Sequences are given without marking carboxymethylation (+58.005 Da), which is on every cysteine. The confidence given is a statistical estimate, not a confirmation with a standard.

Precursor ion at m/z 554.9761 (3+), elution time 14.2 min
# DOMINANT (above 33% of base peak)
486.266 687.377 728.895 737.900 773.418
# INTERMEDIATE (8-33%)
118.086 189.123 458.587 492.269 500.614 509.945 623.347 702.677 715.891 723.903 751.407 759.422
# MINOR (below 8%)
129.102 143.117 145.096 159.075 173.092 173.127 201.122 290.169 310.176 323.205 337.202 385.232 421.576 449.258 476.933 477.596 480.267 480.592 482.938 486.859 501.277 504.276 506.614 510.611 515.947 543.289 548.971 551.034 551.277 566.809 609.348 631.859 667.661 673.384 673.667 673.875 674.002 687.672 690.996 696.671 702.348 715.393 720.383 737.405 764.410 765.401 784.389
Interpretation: SKRSTISSREIQTAV (fairly high)
PTMs: none | Chemical formula: C68H123N23O25 | Mass error: +0.3 ppm | Explained intensity: 63% | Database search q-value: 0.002 | Source protein: Histone H2B type 1-A (H2BC1, Q96A08) | Taxon: Homo sapiens | Observed mass: 1661.906 Da
Assigned peaks:
118.086: y1
189.123: y2
290.169: y3
337.202: b6^2+
566.809: b10^2+
623.347: b11^2+
687.377: b12^2+
737.900: b13^2+
773.418: b14^2+
715.393: y13-H2O^2+
543.289: b5-NH3
728.895: b13-H2O^2+
764.410: b14-H2O^2+
548.971: precursor-H2O^3+
145.096: TA-CO internal
173.092: TA internal
173.127: IS-CO internal
201.122: IS internal
486.266: SREI internal

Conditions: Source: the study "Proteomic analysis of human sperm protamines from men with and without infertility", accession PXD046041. Organism: Homo sapiens. The study assesses protamine isoforms and post-translational modifications in human sperm to find how they differ in infertile men with reduced sperm motility or low sperm count. Sperm from fertile normozoospermic men, infertile asthenozoospermic men and infertile oligoasthenoteratozoospermic men were analysed by top-down and bottom-up LC-MS. These bottom-up runs digest gel-isolated protamine bands with trypsin, chymotrypsin or elastase. The sample: material: sperm; extract: acid-extracted protamines, gel bands of protamine 1 and 2. The proteins were cleaved with chymotrypsin. Data were collected on Orbitrap Fusion Lumos.